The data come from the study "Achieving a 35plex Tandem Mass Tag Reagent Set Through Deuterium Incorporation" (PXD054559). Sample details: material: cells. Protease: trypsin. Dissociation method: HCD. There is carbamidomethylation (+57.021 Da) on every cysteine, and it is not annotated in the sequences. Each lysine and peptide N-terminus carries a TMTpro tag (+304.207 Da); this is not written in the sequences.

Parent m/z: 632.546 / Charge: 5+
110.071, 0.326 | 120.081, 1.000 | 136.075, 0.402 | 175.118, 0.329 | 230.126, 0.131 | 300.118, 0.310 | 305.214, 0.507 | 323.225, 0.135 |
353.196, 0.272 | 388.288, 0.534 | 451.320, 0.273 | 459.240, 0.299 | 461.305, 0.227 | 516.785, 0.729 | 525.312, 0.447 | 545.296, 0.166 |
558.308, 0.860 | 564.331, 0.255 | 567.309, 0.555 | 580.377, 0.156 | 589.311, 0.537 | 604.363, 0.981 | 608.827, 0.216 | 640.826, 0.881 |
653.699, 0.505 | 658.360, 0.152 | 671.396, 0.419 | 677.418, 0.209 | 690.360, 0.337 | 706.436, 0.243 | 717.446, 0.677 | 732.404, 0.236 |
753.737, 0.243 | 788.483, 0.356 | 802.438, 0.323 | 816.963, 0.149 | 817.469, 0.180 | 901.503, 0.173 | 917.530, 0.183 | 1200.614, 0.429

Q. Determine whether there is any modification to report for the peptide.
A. Yes, list oxidation on M8.

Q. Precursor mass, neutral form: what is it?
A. Subtract 1.00728 from the m/z and multiply the result by 5: 3157.694 Da.

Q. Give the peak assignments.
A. 175.12 [y1]; 230.13 [y3++]; 558.31 [y4]; 671.40 [y5]; 802.44 [y6]; 901.50 [y7]; 1200.61 [y10]; 816.96 [y11++]; 353.20 [b3++]; 917.53 [b5]; 516.79 [b6++]; 567.31 [b7++]; 640.83 [b8++]; 690.36 [b9++]; 653.70 [b11+++]; 300.12 [internal PSD]; 580.38 [internal FK]; 110.07 [imm. H]; 120.08 [imm. F]; 305.21 [cleaved tag]; 817.47 [y11++ iso1]

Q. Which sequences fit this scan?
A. REDIVDTM(+15.99)VFKPSDVMLVHFR
How sure: near certain, 99%

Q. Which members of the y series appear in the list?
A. y1, y3, y4, y5, y6, y7, y10 and y11.

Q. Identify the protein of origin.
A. Ataxin-2-like protein (ATXN2L, Q8WWM7), residues 176 to 196.

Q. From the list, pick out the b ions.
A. b3, b5, b6, b7, b8, b9 and b11.

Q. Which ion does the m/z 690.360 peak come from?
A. m/z 690.360: b9++, the first 9 residues (REDIVDTMV), charge 2+.